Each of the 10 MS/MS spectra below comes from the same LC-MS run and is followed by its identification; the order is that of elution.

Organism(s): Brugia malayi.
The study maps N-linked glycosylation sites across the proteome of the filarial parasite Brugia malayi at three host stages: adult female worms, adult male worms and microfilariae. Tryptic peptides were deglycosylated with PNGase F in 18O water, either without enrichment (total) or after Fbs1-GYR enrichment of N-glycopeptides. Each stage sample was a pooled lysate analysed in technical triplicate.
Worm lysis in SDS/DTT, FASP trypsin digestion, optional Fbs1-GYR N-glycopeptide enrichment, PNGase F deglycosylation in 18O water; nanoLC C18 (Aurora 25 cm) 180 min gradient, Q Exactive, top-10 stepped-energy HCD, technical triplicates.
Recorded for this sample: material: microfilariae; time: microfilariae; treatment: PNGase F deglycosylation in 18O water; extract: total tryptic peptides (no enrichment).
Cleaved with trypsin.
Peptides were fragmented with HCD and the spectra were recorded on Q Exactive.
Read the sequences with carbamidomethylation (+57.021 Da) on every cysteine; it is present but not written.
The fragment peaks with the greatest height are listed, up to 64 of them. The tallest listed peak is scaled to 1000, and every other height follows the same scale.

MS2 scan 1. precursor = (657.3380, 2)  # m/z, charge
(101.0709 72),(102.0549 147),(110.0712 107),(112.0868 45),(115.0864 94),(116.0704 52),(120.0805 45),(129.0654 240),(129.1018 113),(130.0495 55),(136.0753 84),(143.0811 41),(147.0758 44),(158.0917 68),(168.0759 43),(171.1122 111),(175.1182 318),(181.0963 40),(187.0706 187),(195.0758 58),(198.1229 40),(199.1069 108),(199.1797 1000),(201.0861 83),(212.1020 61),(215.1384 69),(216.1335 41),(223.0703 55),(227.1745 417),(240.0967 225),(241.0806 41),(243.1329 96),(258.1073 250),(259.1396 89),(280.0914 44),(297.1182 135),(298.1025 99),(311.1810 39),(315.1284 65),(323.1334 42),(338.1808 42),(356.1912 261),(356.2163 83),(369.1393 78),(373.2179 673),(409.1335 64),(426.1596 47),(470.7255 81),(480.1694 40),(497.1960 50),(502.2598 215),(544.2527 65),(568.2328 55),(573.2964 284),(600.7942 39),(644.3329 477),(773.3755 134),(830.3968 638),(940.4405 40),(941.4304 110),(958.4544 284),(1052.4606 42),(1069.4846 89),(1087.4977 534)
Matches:
1) IIEQGEAAEPTR	99%
Formula: C55H92N16O21
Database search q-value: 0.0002
Fragment annotation: 101.0709 = immonium Q | 102.0549 = immonium E | 112.0868 = immonium R-NH3 | 115.0864 = int AA-CO | 143.0811 = int AA | 158.0917 = y1-NH3+ | 171.1122 = int PT-CO | 175.1182 = y1+ | 181.0963 = int PT-H2O | 187.0706 = int GE | 199.1069 = int PT | 199.1797 = a2+ | 201.0861 = int EA | 215.1384 = int IE-CO | 227.1745 = b2+ | 240.0967 = int EQ-H2O | 243.1329 = int IE | 258.1073 = int EQ | 259.1396 = y2-NH3+ | 297.1182 = int EQG-H2O | 315.1284 = int EQG | 356.1912 = y3-NH3+ | 356.2163 = b3+ | 373.2179 = y3+ | 470.7255 = y9-H2O++ | 502.2598 = y4+ | 544.2527 = y10++ | 573.2964 = y5+ | 600.7942 = y11++ | 644.3329 = y6+ | 773.3755 = y7+ | 830.3968 = y8+ | 940.4405 = y9-H2O+ | 941.4304 = y9-NH3+ | 958.4544 = y9+ | 1069.4846 = y10-H2O+ | 1087.4977 = y10+

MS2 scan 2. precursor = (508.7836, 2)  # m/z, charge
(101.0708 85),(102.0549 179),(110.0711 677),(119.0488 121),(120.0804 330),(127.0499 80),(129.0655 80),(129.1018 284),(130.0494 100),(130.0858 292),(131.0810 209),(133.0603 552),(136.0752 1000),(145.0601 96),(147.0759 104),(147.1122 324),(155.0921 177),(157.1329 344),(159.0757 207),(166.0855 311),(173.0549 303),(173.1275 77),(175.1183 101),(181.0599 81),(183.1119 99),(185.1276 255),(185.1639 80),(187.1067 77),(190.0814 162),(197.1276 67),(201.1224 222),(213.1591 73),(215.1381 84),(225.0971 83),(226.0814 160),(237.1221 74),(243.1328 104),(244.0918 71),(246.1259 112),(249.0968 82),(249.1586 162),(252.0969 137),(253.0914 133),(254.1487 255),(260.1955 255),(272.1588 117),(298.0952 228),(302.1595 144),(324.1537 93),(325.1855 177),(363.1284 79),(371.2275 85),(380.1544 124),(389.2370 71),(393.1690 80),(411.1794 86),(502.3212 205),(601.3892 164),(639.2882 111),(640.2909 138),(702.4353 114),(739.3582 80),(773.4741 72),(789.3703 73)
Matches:
1) ENATVLELK	99%
Formula: C44H77N11O16
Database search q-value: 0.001
Fragment annotation: 102.0549 = a1+ | 129.1018 = y1-H2O+ | 130.0858 = y1-NH3+ | 147.1122 = y1+ | 226.0814 = b2-H2O+ | 244.0918 = b2+ | 260.1955 = y2+ | 371.2275 = y3-H2O+ | 389.2370 = y3+ | 502.3212 = y4+ | 601.3892 = y5+ | 702.4353 = y6+ | 739.3582 = b7-H2O+ | 773.4741 = y7+

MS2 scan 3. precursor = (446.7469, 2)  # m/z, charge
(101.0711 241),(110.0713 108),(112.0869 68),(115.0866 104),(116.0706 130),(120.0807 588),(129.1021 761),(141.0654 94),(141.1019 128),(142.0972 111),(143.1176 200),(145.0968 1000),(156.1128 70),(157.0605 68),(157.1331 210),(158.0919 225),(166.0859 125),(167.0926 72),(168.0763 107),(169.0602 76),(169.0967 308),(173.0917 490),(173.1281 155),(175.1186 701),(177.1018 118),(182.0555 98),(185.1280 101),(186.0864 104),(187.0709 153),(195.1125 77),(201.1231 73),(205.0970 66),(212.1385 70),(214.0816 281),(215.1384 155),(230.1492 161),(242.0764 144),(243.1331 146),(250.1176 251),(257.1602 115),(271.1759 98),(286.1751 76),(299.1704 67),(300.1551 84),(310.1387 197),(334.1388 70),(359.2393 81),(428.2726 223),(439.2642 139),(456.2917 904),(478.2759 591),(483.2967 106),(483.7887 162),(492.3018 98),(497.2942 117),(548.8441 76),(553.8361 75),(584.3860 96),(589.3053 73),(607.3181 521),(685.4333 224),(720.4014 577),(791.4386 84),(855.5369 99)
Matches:
1) TALEGFVR	99%
Formula: C40H65N11O12
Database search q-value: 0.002
Fragment annotation: 112.0869 = immonium R-NH3 | 120.0807 = immonium F | 145.0968 = a2+ | 158.0919 = y1-NH3+ | 173.0917 = b2+ | 175.1186 = y1+ | 257.1602 = y2-NH3+ | 286.1751 = b3+ | 300.1551 = int LEG | 334.1388 = int EGF | 478.2759 = y4+ | 589.3053 = y5-H2O+ | 607.3181 = y5+ | 720.4014 = y6+ | 791.4386 = y7+

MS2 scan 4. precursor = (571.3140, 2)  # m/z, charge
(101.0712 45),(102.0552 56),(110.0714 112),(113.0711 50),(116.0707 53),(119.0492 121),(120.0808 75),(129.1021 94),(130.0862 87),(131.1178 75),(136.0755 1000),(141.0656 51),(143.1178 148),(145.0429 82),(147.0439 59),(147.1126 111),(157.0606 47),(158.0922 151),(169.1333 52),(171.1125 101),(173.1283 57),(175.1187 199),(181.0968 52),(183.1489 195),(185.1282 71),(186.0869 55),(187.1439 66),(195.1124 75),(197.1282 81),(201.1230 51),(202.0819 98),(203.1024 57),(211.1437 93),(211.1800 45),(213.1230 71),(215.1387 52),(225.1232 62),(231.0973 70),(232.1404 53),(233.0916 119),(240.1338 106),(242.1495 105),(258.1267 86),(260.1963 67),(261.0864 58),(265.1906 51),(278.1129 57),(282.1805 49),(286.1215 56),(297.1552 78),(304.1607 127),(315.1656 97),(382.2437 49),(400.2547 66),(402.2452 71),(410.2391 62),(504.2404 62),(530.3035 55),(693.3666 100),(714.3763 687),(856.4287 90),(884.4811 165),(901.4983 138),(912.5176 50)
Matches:
1) GSIGLPIAEER	99%
Formula: C49H84N14O17
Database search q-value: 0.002
Fragment annotation: 102.0552 = immonium E | 158.0922 = y1-NH3+ | 175.1187 = y1+ | 240.1338 = b3-H2O+ | 282.1805 = int PIA | 297.1552 = b4-H2O+ | 304.1607 = y2+ | 315.1656 = b4+ | 410.2391 = b5-H2O+ | 504.2404 = y4+ | 714.3763 = y6+ | 884.4811 = y8+

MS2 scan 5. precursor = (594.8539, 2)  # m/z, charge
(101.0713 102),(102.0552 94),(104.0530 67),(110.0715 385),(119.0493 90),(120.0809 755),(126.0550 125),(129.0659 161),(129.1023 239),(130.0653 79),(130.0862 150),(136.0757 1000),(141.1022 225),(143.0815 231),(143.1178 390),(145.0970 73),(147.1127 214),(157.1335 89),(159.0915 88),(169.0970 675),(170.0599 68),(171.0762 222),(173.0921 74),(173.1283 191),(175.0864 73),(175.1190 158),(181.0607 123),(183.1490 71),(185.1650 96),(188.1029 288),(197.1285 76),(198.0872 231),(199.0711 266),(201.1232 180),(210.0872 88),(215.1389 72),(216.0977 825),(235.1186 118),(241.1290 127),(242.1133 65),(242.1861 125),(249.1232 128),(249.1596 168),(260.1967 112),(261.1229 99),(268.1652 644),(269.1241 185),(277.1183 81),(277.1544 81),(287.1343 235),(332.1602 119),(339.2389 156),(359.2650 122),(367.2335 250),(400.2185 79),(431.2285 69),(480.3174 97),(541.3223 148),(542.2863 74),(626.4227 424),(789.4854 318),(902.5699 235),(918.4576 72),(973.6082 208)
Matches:
1) NTALYPAVVLK	99%
Formula: C56H93N13O15
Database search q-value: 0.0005
Fragment annotation: 129.1023 = y1-H2O+ | 130.0862 = y1-NH3+ | 136.0757 = immonium Y | 147.1127 = y1+ | 188.1029 = a2+ | 198.0872 = b2-H2O+ | 199.0711 = b2-NH3+ | 216.0977 = b2+ | 242.1861 = y2-H2O+ | 260.1967 = y2+ | 268.1652 = int PAV | 269.1241 = b3-H2O+ | 287.1343 = b3+ | 332.1602 = int YPA | 359.2650 = y3+ | 367.2335 = int PAVV | 400.2185 = b4+ | 431.2285 = int YPAV | 480.3174 = int PAVVL | 626.4227 = y6+ | 789.4854 = y7+ | 902.5699 = y8+ | 973.6082 = y9+

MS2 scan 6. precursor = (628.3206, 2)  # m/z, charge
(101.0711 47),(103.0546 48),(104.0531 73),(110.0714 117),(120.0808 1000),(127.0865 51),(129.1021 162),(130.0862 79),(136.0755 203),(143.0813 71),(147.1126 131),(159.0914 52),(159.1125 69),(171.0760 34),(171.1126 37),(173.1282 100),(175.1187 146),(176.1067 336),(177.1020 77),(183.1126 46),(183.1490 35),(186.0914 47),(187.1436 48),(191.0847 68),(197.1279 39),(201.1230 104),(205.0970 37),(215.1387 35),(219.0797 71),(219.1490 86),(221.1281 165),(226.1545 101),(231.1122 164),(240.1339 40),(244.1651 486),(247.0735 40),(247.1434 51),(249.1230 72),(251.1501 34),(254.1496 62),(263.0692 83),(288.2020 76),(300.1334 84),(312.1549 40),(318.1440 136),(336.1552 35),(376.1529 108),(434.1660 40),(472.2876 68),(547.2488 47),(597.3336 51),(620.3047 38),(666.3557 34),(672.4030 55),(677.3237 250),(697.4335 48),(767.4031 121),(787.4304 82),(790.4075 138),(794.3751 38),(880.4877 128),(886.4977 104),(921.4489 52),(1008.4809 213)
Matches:
1) M(ox)DIITTYVQR	90%
Formula: C54H90N14O18S
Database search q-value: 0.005
Fragment annotation: 101.0711 = immonium Q | 104.0531 = immonium M | 136.0755 = immonium Y | 175.1187 = y1+ | 263.0692 = b2+ | 312.1549 = b3-CH4SO+ | 376.1529 = b3+ | 666.3557 = y5+ | 767.4031 = y6+ | 880.4877 = y7+

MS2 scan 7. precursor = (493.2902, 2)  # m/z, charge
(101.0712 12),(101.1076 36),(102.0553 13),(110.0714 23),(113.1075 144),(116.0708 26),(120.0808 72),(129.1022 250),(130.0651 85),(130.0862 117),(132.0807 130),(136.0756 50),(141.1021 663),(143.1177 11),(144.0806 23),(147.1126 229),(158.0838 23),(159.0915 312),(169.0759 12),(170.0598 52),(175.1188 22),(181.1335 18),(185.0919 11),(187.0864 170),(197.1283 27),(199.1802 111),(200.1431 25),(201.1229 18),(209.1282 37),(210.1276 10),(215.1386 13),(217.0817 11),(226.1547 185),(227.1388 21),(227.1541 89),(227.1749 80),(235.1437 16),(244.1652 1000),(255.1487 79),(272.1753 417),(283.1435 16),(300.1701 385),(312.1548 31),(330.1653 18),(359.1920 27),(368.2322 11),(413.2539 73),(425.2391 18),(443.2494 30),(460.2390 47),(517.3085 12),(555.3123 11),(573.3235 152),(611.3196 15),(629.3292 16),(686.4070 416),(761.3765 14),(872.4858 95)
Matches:
1) IWILTDPK	99%
Formula: C48H76N10O12
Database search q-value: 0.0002
Fragment annotation: 101.1076 = immonium K | 129.1022 = y1-H2O+ | 130.0862 = y1-NH3+ | 147.1126 = y1+ | 159.0915 = immonium W | 197.1283 = int LT-H2O | 199.1802 = int IL-CO | 215.1386 = int LT | 217.0817 = int TD | 226.1547 = y2-H2O+ | 227.1388 = y2-NH3+ | 227.1749 = int IL | 244.1652 = y2+ | 272.1753 = a2+ | 300.1701 = b2+ | 312.1548 = int LTD-H2O | 330.1653 = int LTD | 359.1920 = y3+ | 413.2539 = b3+ | 443.2494 = int ILTD | 460.2390 = y4+ | 555.3123 = y5-H2O+ | 573.3235 = y5+ | 686.4070 = y6+ | 872.4858 = y7+

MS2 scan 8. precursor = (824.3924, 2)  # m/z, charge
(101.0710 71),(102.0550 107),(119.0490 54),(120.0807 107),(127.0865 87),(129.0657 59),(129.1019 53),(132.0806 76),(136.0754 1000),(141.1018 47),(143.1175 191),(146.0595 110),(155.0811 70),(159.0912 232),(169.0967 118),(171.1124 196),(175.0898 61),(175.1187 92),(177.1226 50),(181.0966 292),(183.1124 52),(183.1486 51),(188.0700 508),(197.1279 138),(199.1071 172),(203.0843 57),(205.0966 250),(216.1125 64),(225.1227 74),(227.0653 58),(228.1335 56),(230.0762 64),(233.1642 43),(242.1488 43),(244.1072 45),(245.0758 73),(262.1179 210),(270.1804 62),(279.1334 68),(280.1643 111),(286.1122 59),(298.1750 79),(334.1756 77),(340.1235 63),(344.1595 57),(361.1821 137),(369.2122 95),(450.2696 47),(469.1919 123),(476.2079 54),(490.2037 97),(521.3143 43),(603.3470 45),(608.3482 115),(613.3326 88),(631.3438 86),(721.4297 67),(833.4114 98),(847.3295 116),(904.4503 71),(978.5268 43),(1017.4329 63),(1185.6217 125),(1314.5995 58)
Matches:
1) GLYPTVAVNDQGGGGGW	90%
Formula: C73H106N20O24
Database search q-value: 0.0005
Fragment annotation: 101.0710 = immonium Q | 136.0754 = immonium Y | 143.1175 = a2+ | 159.0912 = immonium W | 171.1124 = b2+ | 205.0966 = y1+ | 244.1072 = y2-H2O+ | 262.1179 = y2+ | 270.1804 = int VAV | 280.1643 = int PTV-H2O | 298.1750 = int PTV | 334.1756 = b3+ | 369.2122 = int PTVA | 490.2037 = y6+ | 603.3470 = a6+ | 613.3326 = b6-H2O+ | 631.3438 = b6+ | 847.3295 = y9+ | 1017.4329 = y11+ | 1314.5995 = y14+

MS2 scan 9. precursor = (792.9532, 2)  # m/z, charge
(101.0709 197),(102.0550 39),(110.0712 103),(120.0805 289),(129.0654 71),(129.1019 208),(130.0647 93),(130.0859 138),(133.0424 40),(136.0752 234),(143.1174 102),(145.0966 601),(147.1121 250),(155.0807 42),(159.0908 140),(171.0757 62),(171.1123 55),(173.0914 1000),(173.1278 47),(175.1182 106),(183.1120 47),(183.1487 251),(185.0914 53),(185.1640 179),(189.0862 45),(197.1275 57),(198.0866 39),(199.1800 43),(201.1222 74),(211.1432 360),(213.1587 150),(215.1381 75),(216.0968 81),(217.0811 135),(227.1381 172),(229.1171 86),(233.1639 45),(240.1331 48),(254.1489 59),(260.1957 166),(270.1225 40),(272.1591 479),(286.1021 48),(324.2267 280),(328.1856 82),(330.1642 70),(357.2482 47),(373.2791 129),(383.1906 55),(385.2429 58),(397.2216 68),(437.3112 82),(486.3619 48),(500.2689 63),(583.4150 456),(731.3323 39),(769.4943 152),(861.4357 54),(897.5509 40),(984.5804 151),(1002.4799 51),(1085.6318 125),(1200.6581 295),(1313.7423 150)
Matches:
1) TAVLDTSQWPLLLK	99%
Formula: C74H121N17O21
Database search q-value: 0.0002
Fragment annotation: 101.0709 = immonium Q | 129.1019 = y1-H2O+ | 130.0859 = y1-NH3+ | 143.1174 = int AV-CO | 145.0966 = a2+ | 147.1121 = y1+ | 155.0807 = b2-H2O+ | 159.0908 = immonium W | 171.0757 = int TS-H2O | 171.1123 = int AV | 173.0914 = b2+ | 183.1487 = int PL-CO | 185.1640 = int VL-CO | 189.0862 = int TS | 198.0866 = int SQ-H2O | 201.1222 = int LD-CO | 211.1432 = int PL | 213.1587 = int VL | 216.0968 = int SQ | 217.0811 = int DT | 229.1171 = int LD | 254.1489 = b3-H2O+ | 260.1957 = y2+ | 272.1591 = b3+ | 324.2267 = int PLL | 328.1856 = int VLD | 330.1642 = int LDT | 357.2482 = a4+ | 373.2791 = y3+ | 385.2429 = b4+ | 397.2216 = int WPL | 437.3112 = int PLLL | 486.3619 = y4+ | 500.2689 = b5+ | 583.4150 = y5+ | 769.4943 = y6+ | 897.5509 = y7+ | 984.5804 = y8+ | 1002.4799 = b9+ | 1085.6318 = y9+ | 1200.6581 = y10+ | 1313.7423 = y11+

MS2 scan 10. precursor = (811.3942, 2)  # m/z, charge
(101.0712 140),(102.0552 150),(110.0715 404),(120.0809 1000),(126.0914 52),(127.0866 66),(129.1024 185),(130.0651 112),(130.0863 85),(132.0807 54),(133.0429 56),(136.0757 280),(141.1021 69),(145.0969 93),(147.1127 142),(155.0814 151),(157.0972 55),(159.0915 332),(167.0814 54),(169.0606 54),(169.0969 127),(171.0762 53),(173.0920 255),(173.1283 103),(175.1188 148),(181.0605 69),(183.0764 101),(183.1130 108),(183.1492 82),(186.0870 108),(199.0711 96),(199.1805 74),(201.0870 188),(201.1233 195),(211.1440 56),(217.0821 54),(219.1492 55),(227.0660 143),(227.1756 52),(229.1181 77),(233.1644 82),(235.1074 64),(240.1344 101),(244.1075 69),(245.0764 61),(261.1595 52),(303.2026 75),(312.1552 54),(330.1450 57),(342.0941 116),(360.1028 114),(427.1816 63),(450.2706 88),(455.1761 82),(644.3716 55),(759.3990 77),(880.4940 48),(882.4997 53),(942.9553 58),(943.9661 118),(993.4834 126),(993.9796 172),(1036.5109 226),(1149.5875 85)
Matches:
1) EDDLLDDGWLFGVK	99%
Formula: C74H108N16O25
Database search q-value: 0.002
Fragment annotation: 102.0552 = a1+ | 120.0809 = immonium F | 129.1024 = y1-H2O+ | 130.0863 = y1-NH3+ | 147.1127 = y1+ | 159.0915 = immonium W | 217.0821 = a2+ | 227.0660 = b2-H2O+ | 245.0764 = b2+ | 303.2026 = y3+ | 342.0941 = b3-H2O+ | 360.1028 = b3+ | 450.2706 = y4+ | 455.1761 = b4-H2O+ | 1036.5109 = y9+ | 1149.5875 = y10+